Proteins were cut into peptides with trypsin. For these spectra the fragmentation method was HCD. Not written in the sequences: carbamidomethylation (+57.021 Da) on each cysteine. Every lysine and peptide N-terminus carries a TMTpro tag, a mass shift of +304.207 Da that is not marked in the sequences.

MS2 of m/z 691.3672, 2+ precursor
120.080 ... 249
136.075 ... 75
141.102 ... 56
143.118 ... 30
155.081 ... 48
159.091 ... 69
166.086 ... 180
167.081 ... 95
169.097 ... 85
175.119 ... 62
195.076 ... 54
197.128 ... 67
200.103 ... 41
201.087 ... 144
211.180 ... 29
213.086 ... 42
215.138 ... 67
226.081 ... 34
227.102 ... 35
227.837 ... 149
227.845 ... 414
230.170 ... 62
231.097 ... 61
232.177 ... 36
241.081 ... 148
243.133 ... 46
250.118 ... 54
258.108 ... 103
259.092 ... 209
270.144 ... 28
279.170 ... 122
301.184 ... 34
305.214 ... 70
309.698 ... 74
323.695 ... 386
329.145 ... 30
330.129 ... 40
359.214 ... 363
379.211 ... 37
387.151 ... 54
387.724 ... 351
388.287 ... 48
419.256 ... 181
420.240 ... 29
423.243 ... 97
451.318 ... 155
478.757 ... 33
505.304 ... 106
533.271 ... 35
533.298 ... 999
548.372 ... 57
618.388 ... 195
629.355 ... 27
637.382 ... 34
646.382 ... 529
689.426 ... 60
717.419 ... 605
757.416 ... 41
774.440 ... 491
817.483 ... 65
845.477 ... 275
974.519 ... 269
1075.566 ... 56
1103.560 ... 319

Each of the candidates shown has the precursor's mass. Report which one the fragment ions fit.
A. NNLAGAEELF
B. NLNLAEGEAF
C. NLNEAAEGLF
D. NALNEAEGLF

Result: A, NNLAGAEELF. Matched fragment ions of the b and y series: 10 for A, 3 for B, 5 for C and 5 for D.

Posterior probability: 99%
Annotated peaks: 533.298 (b2); 717.419 (b4); 646.382 (b3); 774.440 (b5); 1103.560 (b8); 845.477 (b6); 974.519 (b7); 120.080 (F immonium); 259.092 (int EE); 618.388 (a3); 419.256 (b1); 166.086 (y1); 241.081 (int EE-H2O); 201.087 (int AE); 279.170 (y2); 505.304 (a2); 258.108 (int GAE); 305.214 (intact tag); 215.138 (int EL-CO); 817.483 (a6); 231.097 (int EE-CO); 689.426 (a4); 1075.566 (a8); 387.151 (int GAEE); 243.133 (int EL); 200.103 (int AGA); 757.416 (b5-NH3); 330.129 (int AEE); 329.145 (int AGAE); 629.355 (b3-NH3)